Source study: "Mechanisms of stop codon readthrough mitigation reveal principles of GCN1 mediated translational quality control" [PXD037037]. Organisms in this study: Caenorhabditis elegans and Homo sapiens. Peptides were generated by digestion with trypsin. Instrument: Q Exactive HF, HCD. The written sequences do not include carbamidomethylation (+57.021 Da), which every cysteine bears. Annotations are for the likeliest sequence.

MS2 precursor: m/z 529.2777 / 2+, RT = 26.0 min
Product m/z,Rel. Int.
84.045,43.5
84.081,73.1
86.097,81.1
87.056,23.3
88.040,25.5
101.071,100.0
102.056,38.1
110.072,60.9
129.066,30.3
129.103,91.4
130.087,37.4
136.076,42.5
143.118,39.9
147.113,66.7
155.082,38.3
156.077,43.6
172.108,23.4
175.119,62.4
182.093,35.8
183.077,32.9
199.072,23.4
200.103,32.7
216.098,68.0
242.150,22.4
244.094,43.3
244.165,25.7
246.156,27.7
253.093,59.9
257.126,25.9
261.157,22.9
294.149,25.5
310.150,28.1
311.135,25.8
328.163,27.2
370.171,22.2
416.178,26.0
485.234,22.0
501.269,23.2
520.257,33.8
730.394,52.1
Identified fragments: {"y1 +K": 147.113, "y2 +N": 261.157, "y4 +MQ": 520.257, "y6 +PL": 730.394, "b2 +QA": 200.103, "b3 +Q": 328.163, "y1-H2O": 129.103, "y1-NH3": 130.087, "b2-H2O": 182.093, "b2-NH3": 183.077, "b3-H2O": 310.150, "b3-NH3": 311.135, "a1": 101.071, "a2": 172.108, "imm Q-NH3": 84.045, "imm K-NH3": 84.081, "imm L/I": 86.097, "imm N": 87.056}
Likeliest peptide: QAQPLMQNK
Estimated confidence: 0.99
PTMs: none
Bond coverage: 5 of 8
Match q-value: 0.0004
Source protein: EGF-like domain-containing protein (gldi-2, Q7JP80)
Position in protein: 756-764
Protein's organism: Caenorhabditis elegans
Precursor neutral mass: 1056.541 Da
Stretches of unproven order: Q1-A2, P4-L5, M6-Q7